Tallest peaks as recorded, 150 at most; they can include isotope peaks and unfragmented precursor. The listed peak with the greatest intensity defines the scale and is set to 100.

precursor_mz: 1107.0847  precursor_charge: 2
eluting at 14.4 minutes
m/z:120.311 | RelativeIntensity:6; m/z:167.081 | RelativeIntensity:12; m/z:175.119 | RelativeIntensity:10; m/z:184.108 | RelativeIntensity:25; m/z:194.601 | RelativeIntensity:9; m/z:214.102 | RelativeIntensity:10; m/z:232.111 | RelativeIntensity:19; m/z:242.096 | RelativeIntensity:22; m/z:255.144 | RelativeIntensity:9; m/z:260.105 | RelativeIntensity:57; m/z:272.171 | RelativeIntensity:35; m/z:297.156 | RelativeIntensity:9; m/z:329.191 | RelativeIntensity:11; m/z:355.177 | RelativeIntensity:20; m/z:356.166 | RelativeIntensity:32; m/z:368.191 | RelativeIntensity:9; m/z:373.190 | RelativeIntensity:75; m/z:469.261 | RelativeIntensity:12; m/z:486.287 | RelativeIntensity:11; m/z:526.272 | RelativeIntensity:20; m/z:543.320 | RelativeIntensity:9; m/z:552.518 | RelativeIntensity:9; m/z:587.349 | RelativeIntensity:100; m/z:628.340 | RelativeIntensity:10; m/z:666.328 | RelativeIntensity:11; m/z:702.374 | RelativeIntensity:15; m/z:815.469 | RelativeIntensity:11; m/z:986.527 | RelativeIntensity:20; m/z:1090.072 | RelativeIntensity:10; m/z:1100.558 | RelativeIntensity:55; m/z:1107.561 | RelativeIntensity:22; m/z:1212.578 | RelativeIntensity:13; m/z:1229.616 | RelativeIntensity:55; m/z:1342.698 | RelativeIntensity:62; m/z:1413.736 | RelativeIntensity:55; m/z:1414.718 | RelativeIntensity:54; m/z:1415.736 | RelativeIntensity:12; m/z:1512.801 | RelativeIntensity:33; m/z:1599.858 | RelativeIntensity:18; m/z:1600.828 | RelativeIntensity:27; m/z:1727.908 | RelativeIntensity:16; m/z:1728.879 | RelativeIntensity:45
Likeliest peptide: QMLLGASVALENGNIDTITPR 99%
Elemental formula: C94H161N27O32S
Precursor error: +1.2 ppm
Precursor neutral mass: 2212.155 Da
Stretches of unproven order: Q1-M2, G5-A6, G13-N14, T17-T19
Annotated peaks: 175.119 [y1] | 232.111 [a2] | 242.096 [b2-H2O] | 255.144 [y2-NH3] | 260.105 [b2] | 272.171 [y2] | 355.177 [b3-H2O] | 356.166 [b3-NH3] | 373.190 [b3] | 526.272 [b5-NH3] | 587.349 [y5] | 702.374 [y6] | 815.469 [y7] | 986.527 [y9] | 1100.558 [y10] | 1212.578 [y11-NH3] | 1229.616 [y11] | 1342.698 [y12] | 1413.736 [y13] | 1512.801 [y14] | 1599.858 [y15] | 1727.908 [y17]

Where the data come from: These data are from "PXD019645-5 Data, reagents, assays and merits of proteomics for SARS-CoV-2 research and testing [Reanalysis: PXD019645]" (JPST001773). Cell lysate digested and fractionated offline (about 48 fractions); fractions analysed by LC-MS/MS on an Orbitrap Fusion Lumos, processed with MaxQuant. The digest was prepared with trypsin. Mass spectrometer used: Orbitrap Fusion Lumos.